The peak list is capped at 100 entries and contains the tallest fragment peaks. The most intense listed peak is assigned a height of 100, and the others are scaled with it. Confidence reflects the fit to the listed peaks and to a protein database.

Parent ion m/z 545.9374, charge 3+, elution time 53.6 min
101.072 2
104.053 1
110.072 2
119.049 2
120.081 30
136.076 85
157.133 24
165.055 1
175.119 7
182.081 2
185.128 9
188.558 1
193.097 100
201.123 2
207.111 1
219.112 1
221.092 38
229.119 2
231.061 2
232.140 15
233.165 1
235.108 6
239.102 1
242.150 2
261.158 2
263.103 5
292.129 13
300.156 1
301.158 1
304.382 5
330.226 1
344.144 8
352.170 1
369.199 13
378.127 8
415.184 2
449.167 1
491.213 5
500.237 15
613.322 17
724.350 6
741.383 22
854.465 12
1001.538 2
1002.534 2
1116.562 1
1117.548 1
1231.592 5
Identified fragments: 175.119 -> y1 +R, 232.140 -> y2 +G, 369.199 -> y3 +H, 500.237 -> y4 +M, 613.322 -> y5 +L, 741.383 -> y6 +Q, 854.465 -> y7 +L, 1001.538 -> y8 +F, 1116.562 -> y9 +D, 1231.592 -> y10 +D, 221.092 -> b2 +GY, 292.129 -> b3 +A, 352.170 -> y3-NH3, 724.350 -> y6-NH3, 193.097 -> a2, 157.133 -> AL-CO internal, 185.128 -> AL internal, 201.123 -> LD-CO internal, 207.111 -> YA-CO internal, 229.119 -> LD internal, 231.061 -> DD internal, 233.165 -> FL-CO internal, 235.108 -> YA internal, 242.150 -> LQ internal, 261.158 -> FL internal, 263.103 -> DF internal, 300.156 -> ALD internal, 344.144 -> LDD internal, 378.127 -> DDF internal, 415.184 -> ALDD internal, 491.213 -> LDDF internal, 101.072 -> Q immonium, 104.053 -> M immonium, 110.072 -> H immonium, 120.081 -> F immonium, 136.076 -> Y immonium, 1002.534 -> y8 M+1
Rank 1: GYALDDFLQLMHGR 0.99
PTMs: none | Precursor error: +1.7 ppm | Cleavages seen: 12 of 13 | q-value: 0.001 | Source protein: AAA+ ATPase domain-containing protein (PCOR1329_LOCUS17130, A0ABN9R6F1) | Residues: 300-313

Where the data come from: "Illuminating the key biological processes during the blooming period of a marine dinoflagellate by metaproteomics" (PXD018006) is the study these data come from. This one is from Prorocentrum donghaiense. Enzyme used for proteolysis: trypsin. Instrument: Q Exactive HF, HCD.